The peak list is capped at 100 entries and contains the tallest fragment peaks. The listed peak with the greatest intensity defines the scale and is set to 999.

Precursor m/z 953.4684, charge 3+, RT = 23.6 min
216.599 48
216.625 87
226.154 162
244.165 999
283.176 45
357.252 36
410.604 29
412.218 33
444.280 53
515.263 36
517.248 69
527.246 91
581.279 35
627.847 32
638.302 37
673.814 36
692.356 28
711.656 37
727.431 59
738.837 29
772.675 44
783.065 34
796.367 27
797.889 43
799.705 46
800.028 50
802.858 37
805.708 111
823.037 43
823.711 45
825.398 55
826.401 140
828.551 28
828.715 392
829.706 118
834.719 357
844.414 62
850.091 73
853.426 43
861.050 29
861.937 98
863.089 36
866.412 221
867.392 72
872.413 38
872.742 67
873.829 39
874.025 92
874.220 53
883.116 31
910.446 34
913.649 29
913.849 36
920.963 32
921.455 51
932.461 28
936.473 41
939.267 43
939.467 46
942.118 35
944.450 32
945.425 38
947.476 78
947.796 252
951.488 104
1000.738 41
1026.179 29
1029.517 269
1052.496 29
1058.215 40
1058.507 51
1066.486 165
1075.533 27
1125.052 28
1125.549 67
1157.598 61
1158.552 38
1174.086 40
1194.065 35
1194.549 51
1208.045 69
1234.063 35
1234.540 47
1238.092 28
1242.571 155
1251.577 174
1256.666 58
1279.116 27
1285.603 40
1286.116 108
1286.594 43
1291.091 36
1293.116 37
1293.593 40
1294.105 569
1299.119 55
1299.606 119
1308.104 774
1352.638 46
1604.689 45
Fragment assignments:
| m/z | ion |
|---|---|
| 244.165 | y2 |
| 357.252 | y3 |
| 444.280 | y4 |
| 727.431 | y7 |
| 627.847 | y11²⁺ |
| 692.356 | y12²⁺ |
| 825.398 | b8 |
| 517.248 | b10²⁺ |
| 581.279 | b11²⁺ |
| 638.302 | b12²⁺ |
| 673.814 | b13²⁺ |
| 1604.689 | b15 |
| 802.858 | b15²⁺ |
| 1066.486 | b19²⁺ |
| 1208.045 | b22²⁺ |
| 1251.577 | b23²⁺ |
| 1308.104 | b24²⁺ |
| 226.154 | y2-H2O |
| 944.450 | b9-H2O |
| 945.425 | b9-NH3 |
| 1242.571 | b23-H2O²⁺ |
| 1299.119 | b24-H2O²⁺ |
| 1299.606 | b24-NH3²⁺ |
| 947.476 | precursor-H2O³⁺ |
| 947.796 | precursor-NH3³⁺ |
First choice: RSVSHGSNHAQNAEEQRNEPSVSIPK (0.90)
Mods: none | Calculated monoisotopic mass: 2857.3815 Da | Backbone bonds with an ion: 11 of 25 | Organism: Mus musculus | Observed mass: 2857.383 Da

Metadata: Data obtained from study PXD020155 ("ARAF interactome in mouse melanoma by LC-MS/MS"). Source species: Mus musculus. The sample: strain: NRAS-mutated mouse melanoma cells; material: cultured melanoma cells; medium: HAM F-12 with 10% fetal bovine serum; extract: anti-ARAF immunoprecipitation, on-bead tryptic digest. The digestion used trypsin. Setup: Q Exactive HF-X, HCD.